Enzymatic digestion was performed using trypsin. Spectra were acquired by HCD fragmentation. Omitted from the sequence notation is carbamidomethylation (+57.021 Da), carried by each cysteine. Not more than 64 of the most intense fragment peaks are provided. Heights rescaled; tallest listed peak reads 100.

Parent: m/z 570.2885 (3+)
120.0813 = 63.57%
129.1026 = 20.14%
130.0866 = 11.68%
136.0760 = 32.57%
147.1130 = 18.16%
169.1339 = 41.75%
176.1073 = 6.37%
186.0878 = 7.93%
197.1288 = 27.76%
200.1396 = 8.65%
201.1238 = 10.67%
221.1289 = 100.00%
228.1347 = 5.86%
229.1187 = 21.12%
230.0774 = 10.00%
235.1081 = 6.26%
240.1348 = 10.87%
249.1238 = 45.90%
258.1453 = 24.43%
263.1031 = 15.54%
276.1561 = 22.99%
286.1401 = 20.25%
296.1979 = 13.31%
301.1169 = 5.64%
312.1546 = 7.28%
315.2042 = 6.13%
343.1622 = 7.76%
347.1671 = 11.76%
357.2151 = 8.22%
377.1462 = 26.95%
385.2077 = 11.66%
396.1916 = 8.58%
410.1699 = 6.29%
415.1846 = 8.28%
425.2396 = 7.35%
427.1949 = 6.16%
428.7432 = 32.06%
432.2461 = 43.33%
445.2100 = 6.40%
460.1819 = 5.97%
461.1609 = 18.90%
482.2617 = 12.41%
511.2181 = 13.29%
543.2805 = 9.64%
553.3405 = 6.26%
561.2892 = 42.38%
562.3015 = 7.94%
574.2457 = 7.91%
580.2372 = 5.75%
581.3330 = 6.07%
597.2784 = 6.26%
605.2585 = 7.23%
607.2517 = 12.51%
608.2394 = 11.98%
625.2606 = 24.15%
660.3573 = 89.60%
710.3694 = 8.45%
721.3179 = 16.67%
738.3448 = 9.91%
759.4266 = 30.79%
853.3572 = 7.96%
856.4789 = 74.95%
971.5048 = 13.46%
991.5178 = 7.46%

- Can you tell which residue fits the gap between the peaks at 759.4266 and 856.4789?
  Gap 97.0523: proline (P), residue mass 97.0528.

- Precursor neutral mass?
  Neutral mass = 3 × (m/z − 1.00728) = 1707.844 Da.

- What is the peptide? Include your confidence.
  TFFDNIDPVVEGVEK (0.99)

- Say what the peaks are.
  y1 147.1130
y2 276.1561
y4 432.2461
y5 561.2892
y6 660.3573
y7 759.4266
y8 856.4789
y8 2+ 428.7432
y9 971.5048
b2 249.1238
b3 396.1916
b4 511.2181
b5 625.2606
b6 738.3448
y1-H2O 129.1026
y1-NH3 130.0866
y2-H2O 258.1453
y3-H2O 357.2151
y5-H2O 543.2805
b5-H2O 607.2517
b5-NH3 608.2394
b6-NH3 721.3179
a2 221.1289
internal PV-CO 169.1339
internal PV 197.1288
internal NI-CO 200.1396
internal ID-CO 201.1238
internal NI 228.1347
internal ID 229.1187
internal DN 230.0774
internal FD-CO 235.1081
internal FD 263.1031
internal VEG 286.1401
internal PVV 296.1979
internal DPV 312.1546
internal DNI 343.1622
internal FDN 377.1462
internal VVEG 385.2077
internal FFD 410.1699
internal EGVE 415.1846
internal IDPV 425.2396
internal PVVEG 482.2617
internal PVVEGV 581.3330
immonium F 120.0813

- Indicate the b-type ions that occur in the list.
  b2, b3, b4, b5 and b6.